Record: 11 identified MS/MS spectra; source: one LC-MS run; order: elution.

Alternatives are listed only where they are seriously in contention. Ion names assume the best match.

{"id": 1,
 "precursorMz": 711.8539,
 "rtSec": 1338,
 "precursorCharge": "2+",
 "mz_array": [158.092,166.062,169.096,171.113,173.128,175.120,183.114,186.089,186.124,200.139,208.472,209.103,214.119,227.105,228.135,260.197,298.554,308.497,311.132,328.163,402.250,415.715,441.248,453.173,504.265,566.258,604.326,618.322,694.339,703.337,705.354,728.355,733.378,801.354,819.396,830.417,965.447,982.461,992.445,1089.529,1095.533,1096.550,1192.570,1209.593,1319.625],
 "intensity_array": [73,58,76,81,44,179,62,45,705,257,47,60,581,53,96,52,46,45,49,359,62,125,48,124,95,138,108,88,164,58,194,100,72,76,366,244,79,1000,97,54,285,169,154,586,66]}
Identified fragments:
m/z 175.120: y1 +R
m/z 402.250: y3 +NI
m/z 618.322: y5 +SE
m/z 705.354: y6 +S
m/z 819.396: y7 +N
m/z 982.461: y8 +Y
m/z 1209.593: y10 +NI
m/z 214.119: b2 +NV
m/z 328.163: b3 +N
m/z 441.248: b4 +I
m/z 158.092: y1-NH3
m/z 1192.570: y10-NH3
m/z 311.132: b3-NH3
m/z 186.124: a2
m/z 703.337: precursor-NH3²⁺
m/z 200.139: internal NI-CO
m/z 228.135: internal NI
Possible peptides:
* NVNIYNSSENIR (confident)
Chemical formula: C59H95N19O22
Calculated mass: 1421.6899 Da

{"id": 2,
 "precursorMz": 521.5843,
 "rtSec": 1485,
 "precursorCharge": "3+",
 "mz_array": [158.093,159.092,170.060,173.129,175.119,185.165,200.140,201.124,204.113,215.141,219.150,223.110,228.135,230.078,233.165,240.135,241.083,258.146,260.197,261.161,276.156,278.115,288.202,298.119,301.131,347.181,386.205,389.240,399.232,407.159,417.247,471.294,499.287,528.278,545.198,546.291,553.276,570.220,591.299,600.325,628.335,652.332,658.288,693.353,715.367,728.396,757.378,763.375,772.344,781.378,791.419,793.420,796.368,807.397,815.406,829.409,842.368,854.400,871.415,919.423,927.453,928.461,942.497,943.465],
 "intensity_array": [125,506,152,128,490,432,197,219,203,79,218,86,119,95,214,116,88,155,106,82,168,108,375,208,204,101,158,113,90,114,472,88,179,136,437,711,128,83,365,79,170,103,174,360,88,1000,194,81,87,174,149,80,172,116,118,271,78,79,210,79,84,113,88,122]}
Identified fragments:
m/z 276.156: y2 +EK
m/z 389.240: y3 +I
m/z 591.299: y5 +SD
m/z 791.419: y7 +SL
m/z 301.131: b2 +HY
m/z 545.198: b4 +ED
m/z 658.288: b5 +I
m/z 258.146: y2-H2O
Possible peptides:
* HYEDINSLSDIEK (probable)
Chemical formula: C67H103N17O26
Calculated mass: 1561.7260 Da
Probably co-isolated: KQELEENFEELR/3 at m/z 521.93, with y1 175.119, y2 288.202, b3 386.205, y3 417.247, b4 499.287, y4 546.291, b5 628.335, y5 693.353, b6 757.378, y6 807.397, b7 871.415

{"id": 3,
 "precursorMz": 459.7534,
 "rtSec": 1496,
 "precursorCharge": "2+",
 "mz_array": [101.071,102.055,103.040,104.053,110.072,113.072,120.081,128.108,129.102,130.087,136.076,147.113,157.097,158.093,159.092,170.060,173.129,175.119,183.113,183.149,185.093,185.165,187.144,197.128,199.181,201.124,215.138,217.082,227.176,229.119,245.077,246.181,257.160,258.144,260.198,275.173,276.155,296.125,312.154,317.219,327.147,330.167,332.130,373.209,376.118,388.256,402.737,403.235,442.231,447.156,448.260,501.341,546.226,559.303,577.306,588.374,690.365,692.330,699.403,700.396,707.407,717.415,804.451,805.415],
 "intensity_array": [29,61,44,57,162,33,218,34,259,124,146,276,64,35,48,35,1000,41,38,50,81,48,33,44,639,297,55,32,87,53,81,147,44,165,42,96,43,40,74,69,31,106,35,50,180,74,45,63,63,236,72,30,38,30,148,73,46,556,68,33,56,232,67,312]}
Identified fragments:
m/z 147.113: y1 +K
m/z 246.181: y2 +V
m/z 317.219: y3 +A
m/z 448.260: y4 +M
m/z 577.306: y5 +E
m/z 692.330: y6 +D
m/z 805.415: y7 +L
m/z 227.176: b2 +LL
m/z 129.102: y1-H2O
m/z 130.087: y1-NH3
m/z 199.181: a2
m/z 332.130: internal EMA
m/z 376.118: internal DEM
m/z 447.156: internal DEMA
m/z 102.055: immonium E
m/z 104.053: immonium M
Possible peptides:
* LLDEMAVK (confident)
Chemical formula: C40H71N9O13S
Calculated mass: 917.4892 Da

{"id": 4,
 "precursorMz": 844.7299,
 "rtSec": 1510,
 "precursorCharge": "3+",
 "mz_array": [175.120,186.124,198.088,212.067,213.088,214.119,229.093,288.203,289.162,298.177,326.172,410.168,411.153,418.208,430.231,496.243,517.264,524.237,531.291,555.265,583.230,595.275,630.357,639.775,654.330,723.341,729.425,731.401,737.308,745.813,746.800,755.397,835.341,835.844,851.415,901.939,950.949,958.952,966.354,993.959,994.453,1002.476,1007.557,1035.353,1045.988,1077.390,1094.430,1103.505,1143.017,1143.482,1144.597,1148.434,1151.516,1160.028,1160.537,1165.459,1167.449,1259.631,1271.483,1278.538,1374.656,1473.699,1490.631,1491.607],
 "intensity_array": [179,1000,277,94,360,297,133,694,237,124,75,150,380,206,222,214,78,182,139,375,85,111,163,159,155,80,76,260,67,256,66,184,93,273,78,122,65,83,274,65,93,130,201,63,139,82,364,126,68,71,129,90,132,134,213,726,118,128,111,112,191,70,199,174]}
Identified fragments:
m/z 175.120: y1 +R
m/z 288.203: y2 +I
m/z 531.291: y4 +QD
m/z 630.357: y5 +V
m/z 731.401: y6 +T
m/z 1007.557: y8 +YI
m/z 1144.597: y9 +H
m/z 1259.631: y10 +D
m/z 1374.656: y11 +D
m/z 851.415: y14²⁺ +NNV
m/z 901.939: y15²⁺ +T
m/z 958.952: y16²⁺ +N
m/z 1002.476: y17²⁺ +S
m/z 1045.988: y18²⁺ +S
m/z 1160.028: y20²⁺ +NN
m/z 214.119: b2 +NV
m/z 993.959: y17-NH3²⁺
m/z 1151.516: y20-NH3²⁺
m/z 835.844: b15-H2O²⁺
m/z 186.124: a2
m/z 994.453: y17-NH3²⁺ isotope
m/z 1160.537: y20²⁺ isotope
Possible peptides:
* NVNNSSNTNNVDDHYITVQDIR (confident)
Chemical formula: C103H162N34O41
Calculated mass: 2531.1637 Da

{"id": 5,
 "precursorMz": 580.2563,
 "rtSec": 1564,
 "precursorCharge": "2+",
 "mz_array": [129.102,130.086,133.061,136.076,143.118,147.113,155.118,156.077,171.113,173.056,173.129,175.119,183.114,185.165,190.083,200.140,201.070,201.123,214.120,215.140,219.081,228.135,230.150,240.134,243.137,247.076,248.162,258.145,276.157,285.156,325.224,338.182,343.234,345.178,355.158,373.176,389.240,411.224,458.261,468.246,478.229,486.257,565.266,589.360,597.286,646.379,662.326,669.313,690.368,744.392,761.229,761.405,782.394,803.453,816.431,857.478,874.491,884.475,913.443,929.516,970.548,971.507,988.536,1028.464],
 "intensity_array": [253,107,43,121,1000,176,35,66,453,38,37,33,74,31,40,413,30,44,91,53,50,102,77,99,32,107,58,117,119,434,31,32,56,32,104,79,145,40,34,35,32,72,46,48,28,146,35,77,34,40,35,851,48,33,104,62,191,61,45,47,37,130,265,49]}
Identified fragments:
m/z 147.113: y1 +K
m/z 248.162: y2 +T
m/z 411.224: y3 +Y
m/z 669.313: y5 +EE
m/z 782.394: y6 +I
m/z 913.443: y7 +M
m/z 1028.464: y8 +D
m/z 247.076: b2 +MD
m/z 129.102: y1-H2O
m/z 130.086: y1-NH3
m/z 230.150: y2-H2O
m/z 219.081: a2
m/z 136.076: immonium Y
Possible peptides:
* MDMIEEYTK (probable)
Chemical formula: C49H78N10O18S2
Calculated mass: 1158.4937 Da

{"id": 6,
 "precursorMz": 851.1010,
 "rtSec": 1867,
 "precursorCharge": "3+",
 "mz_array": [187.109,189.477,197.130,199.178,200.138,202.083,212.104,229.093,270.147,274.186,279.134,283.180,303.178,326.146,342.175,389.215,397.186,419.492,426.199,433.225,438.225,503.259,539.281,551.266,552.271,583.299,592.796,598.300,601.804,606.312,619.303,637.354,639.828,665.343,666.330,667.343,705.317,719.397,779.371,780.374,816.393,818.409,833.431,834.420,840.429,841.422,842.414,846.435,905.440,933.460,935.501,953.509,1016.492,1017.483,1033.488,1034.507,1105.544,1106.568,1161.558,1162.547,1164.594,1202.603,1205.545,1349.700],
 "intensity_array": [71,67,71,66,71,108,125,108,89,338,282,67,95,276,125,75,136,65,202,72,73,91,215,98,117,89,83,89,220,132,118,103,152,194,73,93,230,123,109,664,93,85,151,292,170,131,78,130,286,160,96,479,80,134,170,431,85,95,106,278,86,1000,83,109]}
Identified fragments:
m/z 274.186: y2 +VR
m/z 389.215: y3 +D
m/z 846.435: y7
m/z 933.460: y8 +S
m/z 1034.507: y9 +T
m/z 1105.544: y10 +A
m/z 1202.603: y11 +P
m/z 601.804: y11²⁺
m/z 598.300: b5
m/z 840.429: b7 +IE
m/z 953.509: b8 +I
m/z 1164.594: b10 +PN
m/z 639.828: b11²⁺ +N
m/z 1349.700: b12 +A
m/z 1016.492: y9-H2O
m/z 1017.483: y9-NH3
m/z 592.796: y11-H2O²⁺
m/z 935.501: b8-H2O
m/z 666.330: b12-H2O²⁺
m/z 270.147: internal PAT
m/z 326.146: internal PNN
m/z 397.186: internal PNNA
Possible peptides:
* TPYVHIEIPNNAPATSTNIEDVR (confident)
Chemical formula: C111H175N31O38
Calculated mass: 2550.2714 Da

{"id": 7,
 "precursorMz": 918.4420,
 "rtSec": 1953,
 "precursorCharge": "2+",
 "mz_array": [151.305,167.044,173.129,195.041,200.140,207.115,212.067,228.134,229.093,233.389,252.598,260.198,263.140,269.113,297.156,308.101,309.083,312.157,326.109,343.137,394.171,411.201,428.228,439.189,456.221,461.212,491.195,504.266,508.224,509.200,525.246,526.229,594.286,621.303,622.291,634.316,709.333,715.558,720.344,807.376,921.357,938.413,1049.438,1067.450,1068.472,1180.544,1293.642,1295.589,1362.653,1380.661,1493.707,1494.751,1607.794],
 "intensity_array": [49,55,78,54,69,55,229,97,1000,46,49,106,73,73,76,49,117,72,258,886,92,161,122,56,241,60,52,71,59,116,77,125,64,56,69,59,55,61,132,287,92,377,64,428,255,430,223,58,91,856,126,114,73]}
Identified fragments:
m/z 260.198: y2 +LK
m/z 504.266: y4 +ED
m/z 720.344: y6 +SE
m/z 807.376: y7 +S
m/z 938.413: y8 +M
m/z 1067.450: y9 +E
m/z 1180.544: y10 +L
m/z 1293.642: y11 +L
m/z 1380.661: y12 +S
m/z 1607.794: y14 +NI
m/z 229.093: b2 +NN
m/z 343.137: b3 +N
m/z 456.221: b4 +I
m/z 1049.438: y9-H2O
m/z 1362.653: y12-H2O
m/z 212.067: b2-NH3
m/z 326.109: b3-NH3
m/z 439.189: b4-NH3
m/z 525.246: b5-H2O
m/z 526.229: b5-NH3
m/z 428.228: a4
m/z 200.140: internal NI-CO
m/z 228.134: internal NI
Possible peptides:
* NNNISLLEMSSEEDLK (confident)
Chemical formula: C75H126N20O31S
Calculated mass: 1834.8619 Da

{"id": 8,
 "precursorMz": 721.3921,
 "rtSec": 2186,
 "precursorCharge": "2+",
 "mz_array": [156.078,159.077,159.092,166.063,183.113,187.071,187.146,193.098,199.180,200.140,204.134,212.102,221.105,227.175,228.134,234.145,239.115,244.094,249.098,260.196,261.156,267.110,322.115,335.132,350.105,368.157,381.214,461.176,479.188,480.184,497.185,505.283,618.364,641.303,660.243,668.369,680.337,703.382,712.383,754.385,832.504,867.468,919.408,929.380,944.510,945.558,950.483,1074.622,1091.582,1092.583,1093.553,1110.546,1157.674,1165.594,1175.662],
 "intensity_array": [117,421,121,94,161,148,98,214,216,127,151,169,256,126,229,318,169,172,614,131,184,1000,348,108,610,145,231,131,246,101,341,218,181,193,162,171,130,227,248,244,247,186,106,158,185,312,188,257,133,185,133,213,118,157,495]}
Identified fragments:
m/z 260.196: y2 +LK
m/z 505.283: y4 +NM
m/z 618.364: y5 +L
m/z 832.504: y7 +TI
m/z 1074.622: y9 +EI
m/z 1175.662: y10 +T
m/z 267.110: b2 +EH
m/z 368.157: b3 +T
m/z 1157.674: y10-H2O
m/z 249.098: b2-H2O
m/z 479.188: b4-H2O
m/z 239.115: a2
m/z 712.383: precursor-H2O²⁺
Possible peptides:
* EHTEITILNMLK (confident)
Chemical formula: C63H108N16O20S
Calculated mass: 1440.7647 Da

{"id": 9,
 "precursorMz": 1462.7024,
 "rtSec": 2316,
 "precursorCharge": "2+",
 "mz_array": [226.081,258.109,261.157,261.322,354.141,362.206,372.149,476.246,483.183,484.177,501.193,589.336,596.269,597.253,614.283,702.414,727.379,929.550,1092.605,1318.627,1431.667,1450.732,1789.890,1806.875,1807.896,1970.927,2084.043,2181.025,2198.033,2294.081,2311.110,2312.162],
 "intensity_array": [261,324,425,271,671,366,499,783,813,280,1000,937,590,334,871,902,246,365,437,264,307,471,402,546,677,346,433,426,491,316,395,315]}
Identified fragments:
m/z 261.157: y2 +NK
m/z 362.206: y3 +T
m/z 476.246: y4 +N
m/z 589.336: y5 +L
m/z 702.414: y6 +L
m/z 929.550: y8 +NL
m/z 1092.605: y9 +Y
m/z 1450.732: y12 +END
m/z 1806.875: y15 +NEL
m/z 2198.033: y18 +NNY
m/z 2311.110: y19 +I
m/z 372.149: b3 +ENQ
m/z 501.193: b4 +E
m/z 614.283: b5 +I
m/z 1789.890: y15-NH3
m/z 2181.025: y18-NH3
m/z 2294.081: y19-NH3
m/z 226.081: b2-H2O
m/z 354.141: b3-H2O
m/z 483.183: b4-H2O
m/z 484.177: b4-NH3
m/z 596.269: b5-H2O
m/z 597.253: b5-NH3
m/z 258.109: internal QE
Possible peptides:
* ENQEIINNYNELENDYNLLLNTNK (confident)
Chemical formula: C125H194N34O47
Calculated mass: 2923.3836 Da

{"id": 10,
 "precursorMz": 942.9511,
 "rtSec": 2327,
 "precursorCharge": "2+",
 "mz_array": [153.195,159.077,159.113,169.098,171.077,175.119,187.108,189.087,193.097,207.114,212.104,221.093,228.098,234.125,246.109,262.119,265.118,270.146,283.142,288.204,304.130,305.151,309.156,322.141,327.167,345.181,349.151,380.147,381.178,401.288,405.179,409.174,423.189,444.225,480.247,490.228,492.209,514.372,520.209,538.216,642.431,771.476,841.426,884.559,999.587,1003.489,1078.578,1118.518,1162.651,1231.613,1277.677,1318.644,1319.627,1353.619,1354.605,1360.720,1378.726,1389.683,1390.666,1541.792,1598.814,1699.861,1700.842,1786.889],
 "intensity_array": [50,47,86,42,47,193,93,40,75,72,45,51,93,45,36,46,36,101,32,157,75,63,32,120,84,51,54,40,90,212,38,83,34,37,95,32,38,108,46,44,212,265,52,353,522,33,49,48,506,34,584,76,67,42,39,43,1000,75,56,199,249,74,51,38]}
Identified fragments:
m/z 1003.489: y8
m/z 1118.518: y9 +D
m/z 1231.613: y10 +L
m/z 1318.644: y11 +S
m/z 1389.683: y12 +A
m/z 349.151: b3 +SFN
m/z 207.114: a2
Possible peptides:
* SFNFASLDENIEEEIK (probable)
Chemical formula: C83H125N19O31
Calculated mass: 1883.8789 Da

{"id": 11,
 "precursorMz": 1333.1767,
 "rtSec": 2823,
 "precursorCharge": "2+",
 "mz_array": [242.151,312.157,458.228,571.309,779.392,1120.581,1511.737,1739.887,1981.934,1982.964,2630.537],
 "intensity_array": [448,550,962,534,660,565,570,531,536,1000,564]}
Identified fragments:
m/z 779.392: y6
m/z 1120.581: y9 +NNI
m/z 1511.737: y12 +DIY
m/z 1981.934: y16
m/z 458.228: b4
m/z 571.309: b5 +L
m/z 312.157: b3-H2O
m/z 242.151: internal IQ
Possible peptides:
* DTIQLINENLDIYNNIFENIEK (probable)
Chemical formula: C118H185N29O41
Calculated mass: 2664.3283 Da

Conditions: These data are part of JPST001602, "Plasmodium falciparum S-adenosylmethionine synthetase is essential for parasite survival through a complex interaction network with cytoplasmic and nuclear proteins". The sample: organism: Plasmodium falciparum; strain: NF54; extract: streptavidin pull-down of biotinylated proteins; method: nanoLC-MS/MS Orbitrap Exploris 480 DDA positive mode. Proteolysis was carried out with trypsin. Fragmentation was done with HCD.